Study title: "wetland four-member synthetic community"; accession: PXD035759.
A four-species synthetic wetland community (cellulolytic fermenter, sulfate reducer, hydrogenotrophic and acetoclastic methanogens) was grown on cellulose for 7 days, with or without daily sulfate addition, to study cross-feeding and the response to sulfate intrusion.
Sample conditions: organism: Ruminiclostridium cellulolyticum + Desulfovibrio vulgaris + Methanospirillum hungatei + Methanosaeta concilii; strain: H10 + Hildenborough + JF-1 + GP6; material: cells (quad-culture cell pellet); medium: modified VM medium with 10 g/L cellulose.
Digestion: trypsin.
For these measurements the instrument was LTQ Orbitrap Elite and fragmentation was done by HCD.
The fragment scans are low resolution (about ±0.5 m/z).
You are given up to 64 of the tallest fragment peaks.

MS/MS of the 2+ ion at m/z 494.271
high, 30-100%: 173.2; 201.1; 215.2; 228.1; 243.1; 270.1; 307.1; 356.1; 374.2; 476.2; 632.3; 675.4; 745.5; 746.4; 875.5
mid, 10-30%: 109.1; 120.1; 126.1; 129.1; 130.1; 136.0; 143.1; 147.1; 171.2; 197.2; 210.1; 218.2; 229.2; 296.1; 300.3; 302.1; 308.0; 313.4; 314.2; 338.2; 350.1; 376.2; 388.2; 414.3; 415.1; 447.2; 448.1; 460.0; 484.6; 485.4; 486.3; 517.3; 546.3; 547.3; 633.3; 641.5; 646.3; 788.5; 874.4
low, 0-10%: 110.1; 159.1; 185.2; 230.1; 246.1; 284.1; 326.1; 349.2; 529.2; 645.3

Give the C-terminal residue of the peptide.
Lysine [K].

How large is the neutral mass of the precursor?
By the relation M = (m/z − 1.00728) × 2, M is 986.527 Da.

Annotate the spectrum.
y1 +K 147.1, y2 +A 218.2, y4 +GI 388.2, y5 +E 517.3, y6 +D 632.3, y7 +I 745.5, y8 +E 874.4, b2 +LE 243.1, b3 +I 356.1, y1-H2O 129.1, y2-NH3 201.1, b3-H2O 338.2, a2 215.2, precursor-H2O++ 485.4, y6 iso1 633.3, y7 iso1 746.4

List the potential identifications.
LEIDEGIAK
Est. probability: 99%